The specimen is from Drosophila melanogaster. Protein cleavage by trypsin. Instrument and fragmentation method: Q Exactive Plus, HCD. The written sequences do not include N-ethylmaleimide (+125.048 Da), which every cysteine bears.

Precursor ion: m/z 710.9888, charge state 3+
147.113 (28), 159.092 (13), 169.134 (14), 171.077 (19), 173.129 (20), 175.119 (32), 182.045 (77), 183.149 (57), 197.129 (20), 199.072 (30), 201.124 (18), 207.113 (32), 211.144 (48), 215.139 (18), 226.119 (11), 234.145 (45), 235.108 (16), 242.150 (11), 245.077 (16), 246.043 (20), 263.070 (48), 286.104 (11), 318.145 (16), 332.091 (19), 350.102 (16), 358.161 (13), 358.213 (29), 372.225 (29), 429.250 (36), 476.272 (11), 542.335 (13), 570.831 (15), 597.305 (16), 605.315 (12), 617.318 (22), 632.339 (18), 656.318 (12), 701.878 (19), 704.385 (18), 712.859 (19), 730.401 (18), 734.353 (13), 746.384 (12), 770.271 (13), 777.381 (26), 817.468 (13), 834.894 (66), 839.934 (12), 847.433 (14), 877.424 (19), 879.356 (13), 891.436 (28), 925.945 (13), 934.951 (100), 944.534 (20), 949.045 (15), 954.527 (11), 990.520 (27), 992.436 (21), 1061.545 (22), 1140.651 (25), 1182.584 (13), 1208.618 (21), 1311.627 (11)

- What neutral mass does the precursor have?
  It is 2129.945 Da, since (m/z − 1.00728) × 3 gives that value.

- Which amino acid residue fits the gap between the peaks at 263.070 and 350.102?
  Peak-to-peak difference 87.032; matches serine (S), residue mass 87.032.

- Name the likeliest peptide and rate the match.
  DM(ox)SIDELECHLVELESK
Chance of being right: 0.99
Alternative assignments: none found

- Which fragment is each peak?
  147.113 y1, 199.072 b2-CH4SO, 234.145 y2, 263.070 b2, 286.104 b3-CH4SO, 332.091 b3-H2O, 350.102 b3, 358.161 IDE internal, 476.272 y4, 605.315 y5, 656.318 y10++, 704.385 y6, 712.859 y11++, 777.381 y12++, 817.468 y7, 834.894 y13++, 891.436 y14++, 925.945 y15-H2O++, 934.951 y15++, 954.527 y8, 1182.584 y9, 1311.627 y10

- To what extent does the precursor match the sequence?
  The theoretical value, m/z 710.9905, yields a relative error of -2.4 ppm.

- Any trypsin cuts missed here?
  Zero missed sites.

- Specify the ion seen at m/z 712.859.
  At m/z 712.859 the ion is y11++, which denotes the last 11 residues (LECHLVELESK), charge 2+.

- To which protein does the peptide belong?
  MIP04818p (CG14786-RA, C3KGM3), residues 698 to 714; it is shared, with other genes numbering 1.